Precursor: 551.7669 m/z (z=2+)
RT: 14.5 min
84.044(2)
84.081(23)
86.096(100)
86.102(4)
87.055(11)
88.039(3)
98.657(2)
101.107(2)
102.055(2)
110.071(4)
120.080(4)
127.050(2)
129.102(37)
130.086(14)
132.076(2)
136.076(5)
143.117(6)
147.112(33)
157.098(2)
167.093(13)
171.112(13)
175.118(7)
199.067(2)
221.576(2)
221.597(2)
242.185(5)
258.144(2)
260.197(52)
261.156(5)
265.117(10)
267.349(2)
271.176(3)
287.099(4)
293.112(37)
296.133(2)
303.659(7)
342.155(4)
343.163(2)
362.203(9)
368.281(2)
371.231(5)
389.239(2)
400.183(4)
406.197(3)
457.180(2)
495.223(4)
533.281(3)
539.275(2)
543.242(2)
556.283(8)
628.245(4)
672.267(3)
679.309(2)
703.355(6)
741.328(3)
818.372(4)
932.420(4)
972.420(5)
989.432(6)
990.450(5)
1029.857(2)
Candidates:
#1 LGNDFH[+57.0215]TNK (very likely)
Modified residues: carbamidomethylation on H6; Formula: C47H71N15O16; Precursor mass error: -1.0 ppm; Cleavages seen: 8 of 8; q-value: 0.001; Protein match: Small ribosomal subunit protein eS17 (RPS17, P08708); Protein positions: 24-32; Taxon: Homo sapiens; Stretches of unproven order: none
Fragment matches: 147.112: y1, 261.156: y2, 362.203: y3, 556.283: y4, 703.355: y5, 818.372: y6, 932.420: y7, 989.432: y8, 495.223: y8++, 171.112: b2, 400.183: b4, 741.328: b6, 129.102: y1-H2O, 130.086: y1-NH3, 972.420: y8-NH3, 143.117: a2, 287.099: internal-GND, 296.133: internal-H[+57.0215]T, 342.155: internal-FH[+57.0215], 457.180: internal-DFH[+57.0215], 84.081: imm K-NH3, 86.096: imm L/I, 87.055: imm N, 88.039: imm D, 101.107: imm K, 110.071: imm H, 120.080: imm F

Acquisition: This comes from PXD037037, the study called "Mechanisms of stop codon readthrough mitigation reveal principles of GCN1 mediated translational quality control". Organisms in this study: Caenorhabditis elegans and Homo sapiens. The proteins had been digested by trypsin. Which instrument and fragmentation? Q Exactive HF and HCD.